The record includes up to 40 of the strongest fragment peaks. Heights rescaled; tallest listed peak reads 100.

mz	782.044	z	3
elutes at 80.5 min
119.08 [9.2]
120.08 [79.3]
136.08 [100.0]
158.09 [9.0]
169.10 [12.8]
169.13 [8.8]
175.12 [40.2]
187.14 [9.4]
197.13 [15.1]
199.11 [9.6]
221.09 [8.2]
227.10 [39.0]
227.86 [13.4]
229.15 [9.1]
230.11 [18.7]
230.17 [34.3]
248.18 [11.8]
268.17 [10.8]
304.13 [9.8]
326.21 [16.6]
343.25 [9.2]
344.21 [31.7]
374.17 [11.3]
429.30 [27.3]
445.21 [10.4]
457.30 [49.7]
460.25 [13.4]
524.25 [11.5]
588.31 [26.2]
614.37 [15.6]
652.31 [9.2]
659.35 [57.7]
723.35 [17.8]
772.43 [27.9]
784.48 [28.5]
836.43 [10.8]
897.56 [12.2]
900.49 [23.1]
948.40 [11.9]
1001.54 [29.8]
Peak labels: 120.08 Imm-F, 136.08 Imm-Y, 158.09 y1-NH3, 175.12 y1, 304.13 b3-H2O, 374.17 int. PEF, 445.21 int. PEFA, 460.25 y4-CH4SO, 524.25 y4, 588.31 y5-CH4SO, 652.31 y5, 659.35 y6-CH4SO, 723.35 y6, 772.43 y7-CH4SO, 836.43 y7, 900.49 y8-CH4SO, 948.40 b9, 1001.54 y9-CH4SO
Assignment: ASYGVEDPEFAITQLAQTTM(+15.99)R, probability 0.85; alternatively anything else, probability 0.15
Molecular formula: C101H158N26O36S; Explained intensity: 55%; Bond coverage: 6 of 20; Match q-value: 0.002; Protein's organism: Drosophila melanogaster; Order not shown by the fragments: A1-E9, F10-Q14, T18-M20

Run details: organism=Drosophila melanogaster. Recorded for this sample: extract: iPOND streptavidin pull-down of EdU-labelled nascent chromatin; multiplexed conditions: EdU pulse and thymidine chase replicates. Enzymatic digestion was performed using trypsin. Fragmentation was done with HCD.